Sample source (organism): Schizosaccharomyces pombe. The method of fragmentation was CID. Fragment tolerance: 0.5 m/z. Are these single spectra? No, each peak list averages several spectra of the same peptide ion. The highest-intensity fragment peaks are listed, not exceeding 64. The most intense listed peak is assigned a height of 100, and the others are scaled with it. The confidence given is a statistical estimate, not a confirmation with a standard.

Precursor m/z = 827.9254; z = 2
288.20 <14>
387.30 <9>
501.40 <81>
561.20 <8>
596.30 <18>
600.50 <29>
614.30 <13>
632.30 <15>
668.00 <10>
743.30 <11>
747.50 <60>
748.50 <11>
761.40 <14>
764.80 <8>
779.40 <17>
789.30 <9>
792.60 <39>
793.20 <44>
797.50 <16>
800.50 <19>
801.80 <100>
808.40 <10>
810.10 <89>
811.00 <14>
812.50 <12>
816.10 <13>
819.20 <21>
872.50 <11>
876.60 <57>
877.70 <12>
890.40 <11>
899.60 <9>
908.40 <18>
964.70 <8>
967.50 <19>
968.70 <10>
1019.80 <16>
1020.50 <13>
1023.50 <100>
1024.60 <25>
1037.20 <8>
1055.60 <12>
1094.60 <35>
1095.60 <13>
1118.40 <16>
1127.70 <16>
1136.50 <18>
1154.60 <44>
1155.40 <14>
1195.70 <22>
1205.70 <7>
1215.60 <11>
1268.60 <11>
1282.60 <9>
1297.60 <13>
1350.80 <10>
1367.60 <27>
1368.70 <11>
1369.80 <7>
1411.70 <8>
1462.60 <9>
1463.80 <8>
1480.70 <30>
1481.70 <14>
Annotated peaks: 288.20 y2, 387.30 y3, 501.40 y4, 600.50 y5, 747.50 y6, 876.60 y7, 1023.50 y8, 1094.60 y9, 1195.70 y10, 1282.60 y11, 561.20 b6, 632.30 b7, 779.40 b8, 908.40 b9, 1055.60 b10, 1154.60 b11, 1268.60 b12, 1367.60 b13, 1480.70 b14, 614.30 b7-H2O, 761.40 b8-H2O, 890.40 b9-H2O, 1136.50 b11-H2O, 819.20 precursor-H2O^2, 748.50 y6+i, 877.70 y7+i, 1024.60 y8+i, 1095.60 y9+i, 1155.40 b11+i, 1368.70 b13+i, 1481.70 b14+i
Peptide matches:
1) GLDSSTAFEFVNVLR [firm, 99%]
Formula: C74H115N19O24 | Matched intensity: 56% | From protein: Brefeldin A resistance protein (bfr1, P41820) | Organism: Schizosaccharomyces pombe